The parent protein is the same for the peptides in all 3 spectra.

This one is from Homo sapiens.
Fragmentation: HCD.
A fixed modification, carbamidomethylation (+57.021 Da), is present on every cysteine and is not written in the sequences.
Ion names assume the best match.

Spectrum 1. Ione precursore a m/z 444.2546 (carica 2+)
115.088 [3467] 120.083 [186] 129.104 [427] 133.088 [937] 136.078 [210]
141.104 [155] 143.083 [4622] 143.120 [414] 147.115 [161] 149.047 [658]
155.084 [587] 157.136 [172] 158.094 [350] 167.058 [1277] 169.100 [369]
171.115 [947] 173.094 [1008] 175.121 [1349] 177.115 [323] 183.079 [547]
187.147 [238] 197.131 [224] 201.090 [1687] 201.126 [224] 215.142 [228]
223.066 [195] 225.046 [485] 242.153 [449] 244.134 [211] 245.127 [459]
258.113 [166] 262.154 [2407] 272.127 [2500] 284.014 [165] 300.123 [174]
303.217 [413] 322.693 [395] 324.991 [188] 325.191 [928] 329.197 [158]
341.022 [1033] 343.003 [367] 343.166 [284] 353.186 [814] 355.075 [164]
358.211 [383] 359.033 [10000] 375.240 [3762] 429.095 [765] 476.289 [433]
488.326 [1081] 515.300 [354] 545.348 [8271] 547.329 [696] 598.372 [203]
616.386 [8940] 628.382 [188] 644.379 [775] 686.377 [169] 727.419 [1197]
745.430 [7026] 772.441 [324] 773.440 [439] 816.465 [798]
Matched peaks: y1 +R at 175.12 | y2 +S at 262.15 | y3 +L at 375.24 | y4 +L at 488.33 | y5 +G at 545.35 | y6 +A at 616.39 | y7 +E at 745.43 | y8 +A at 816.47 | b2 +AA at 143.08 | b3 +E at 272.13 | b4 +A at 343.17 | y1-NH3 at 158.09 | y2-NH3 at 245.13 | y3-NH3 at 358.21 | y6-H2O at 598.37 | y7-H2O at 727.42 | a2 at 115.09 | a3 at 244.13 | internal GL-CO at 143.12 | internal GL at 171.12 | internal AE-CO at 173.09 | internal AE-H2O at 183.08 | internal AE at 201.09 | internal LS at 201.13 | internal AGL at 242.15 | internal EAG at 258.11
Leading candidate: AAEAGLLSR
Confidence: 0.99

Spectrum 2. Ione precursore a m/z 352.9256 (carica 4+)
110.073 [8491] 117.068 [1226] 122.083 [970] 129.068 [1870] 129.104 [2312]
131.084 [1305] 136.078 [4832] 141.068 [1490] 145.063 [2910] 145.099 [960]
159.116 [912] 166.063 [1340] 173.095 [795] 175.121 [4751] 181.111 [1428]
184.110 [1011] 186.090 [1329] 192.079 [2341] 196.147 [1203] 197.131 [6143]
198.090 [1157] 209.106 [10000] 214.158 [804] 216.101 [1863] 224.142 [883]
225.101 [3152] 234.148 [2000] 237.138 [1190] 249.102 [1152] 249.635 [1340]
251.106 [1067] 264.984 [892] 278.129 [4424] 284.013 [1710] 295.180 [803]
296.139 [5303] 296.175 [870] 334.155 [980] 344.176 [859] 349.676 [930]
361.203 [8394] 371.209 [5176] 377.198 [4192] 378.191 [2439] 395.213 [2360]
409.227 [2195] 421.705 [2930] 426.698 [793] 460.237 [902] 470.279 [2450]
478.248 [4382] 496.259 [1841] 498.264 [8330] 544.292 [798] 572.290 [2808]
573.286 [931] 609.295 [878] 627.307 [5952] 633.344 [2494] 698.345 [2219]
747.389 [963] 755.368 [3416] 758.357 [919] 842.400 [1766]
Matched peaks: y1 +R at 175.12 | y2 +W at 361.20 | y3 +H at 498.26 | y3++ at 249.64 | y4 +E at 627.31 | y5 +A at 698.35 | y5++ at 349.68 | y6 +G at 755.37 | y6++ at 378.19 | y7 +S at 842.40 | y7++ at 421.71 | b2 +AH at 209.11 | b3 +S at 296.14 | b4 +V at 395.21 | b5 +T at 496.26 | y2-NH3 at 344.18 | y4-H2O at 609.30 | b3-H2O at 278.13 | b4-H2O at 377.20 | b5-H2O at 478.25 | a2 at 181.11 | internal SG-CO at 117.07 | internal GA at 129.07 | internal SG at 145.06 | internal TA-CO at 145.10 | internal TA at 173.10 | internal ASG-H2O at 198.09 | internal ASG at 216.10 | internal HS at 225.10 | imm H at 110.07
Leading candidate: AHSVTASGAEHWR
Confidence: 0.99

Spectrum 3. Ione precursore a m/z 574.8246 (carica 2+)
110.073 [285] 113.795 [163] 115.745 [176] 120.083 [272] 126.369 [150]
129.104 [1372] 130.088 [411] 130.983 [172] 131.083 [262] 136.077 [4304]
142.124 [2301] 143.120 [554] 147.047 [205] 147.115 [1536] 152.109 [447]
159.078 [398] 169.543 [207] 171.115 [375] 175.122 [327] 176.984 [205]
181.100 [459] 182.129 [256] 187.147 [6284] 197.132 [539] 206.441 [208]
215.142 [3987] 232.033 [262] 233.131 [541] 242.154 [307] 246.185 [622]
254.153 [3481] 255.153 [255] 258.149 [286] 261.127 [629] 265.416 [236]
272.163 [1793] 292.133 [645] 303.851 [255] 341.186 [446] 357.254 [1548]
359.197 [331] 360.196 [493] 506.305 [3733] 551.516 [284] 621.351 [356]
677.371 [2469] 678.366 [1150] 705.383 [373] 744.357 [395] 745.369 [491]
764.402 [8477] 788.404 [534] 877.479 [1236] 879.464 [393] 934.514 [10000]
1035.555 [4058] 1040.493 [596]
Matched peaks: y1 +K at 147.12 | y2 +V at 246.19 | y4 +PY at 506.31 | y6 +GN at 677.37 | y7 +S at 764.40 | y8 +L at 877.48 | y9 +G at 934.51 | y10 +T at 1035.56 | b2 +IT at 215.14 | b3 +G at 272.16 | y1-H2O at 129.10 | y1-NH3 at 130.09 | b2-H2O at 197.13 | b3-H2O at 254.15 | a2 at 187.15 | internal TG-CO at 131.08 | internal GL-CO at 143.12 | internal TG at 159.08 | internal GL at 171.12 | internal PY-CO at 233.13 | internal GLS at 258.15 | internal PY at 261.13 | internal TGLS at 359.20 | internal PYV at 360.20 | imm Y at 136.08
Leading candidate: ITGLSGNPYVK
Confidence: 0.99

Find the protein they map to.
Synaptotagmin-11 (SYT11, Q9BT88).

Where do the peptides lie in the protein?
AAEAGLLSR (98-106), ITGLSGNPYVK (323-333), AHSVTASGAEHWR (400-412).

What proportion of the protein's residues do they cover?
33 of the 431 residues, or 8%.